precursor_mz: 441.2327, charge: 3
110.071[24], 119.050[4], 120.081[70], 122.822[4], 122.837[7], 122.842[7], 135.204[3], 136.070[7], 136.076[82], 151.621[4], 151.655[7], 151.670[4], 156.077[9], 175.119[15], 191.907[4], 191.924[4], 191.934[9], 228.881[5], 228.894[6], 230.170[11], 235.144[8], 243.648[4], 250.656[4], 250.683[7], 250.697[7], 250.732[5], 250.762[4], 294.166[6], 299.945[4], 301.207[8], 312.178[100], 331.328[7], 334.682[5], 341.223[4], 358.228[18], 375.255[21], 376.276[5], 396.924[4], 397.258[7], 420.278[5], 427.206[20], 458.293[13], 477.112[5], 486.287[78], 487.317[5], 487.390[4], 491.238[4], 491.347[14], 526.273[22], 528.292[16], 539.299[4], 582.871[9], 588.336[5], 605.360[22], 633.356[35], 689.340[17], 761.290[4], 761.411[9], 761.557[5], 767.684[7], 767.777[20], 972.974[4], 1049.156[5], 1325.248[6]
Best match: (+229.16)-AGQFYVN(+0.98)HR, 99%
Error: -1.1 ppm | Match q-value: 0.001 | Species: Lacticaseibacillus rhamnosus
Ions assigned: 110.071 = imm. H, 120.081 = imm. F, 136.076 = imm. Y, 175.119 = y1, 230.170 = cleaved tag, 294.166 = y2-H2O, 301.207 = b1, 312.178 = y2, 358.228 = b2, 427.206 = y3, 458.293 = a3, 486.287 = b3, 526.273 = y4, 605.360 = a4, 633.356 = b4, 689.340 = y5

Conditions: The material is from Lacticaseibacillus rhamnosus. Experimental condition: strain: BS-Pro-8 (KCTC 15876BP); material: bacterial vesicles (extracellular vesicles and cell-derived vesicles, pooled); method: TMT 6-plex, nano-LC C18, Orbitrap Exploris 480; tmt channels: extracellular vesicles and cell-derived vesicles. For digestion, trypsin was used. The technique used to fragment the peptides was HCD.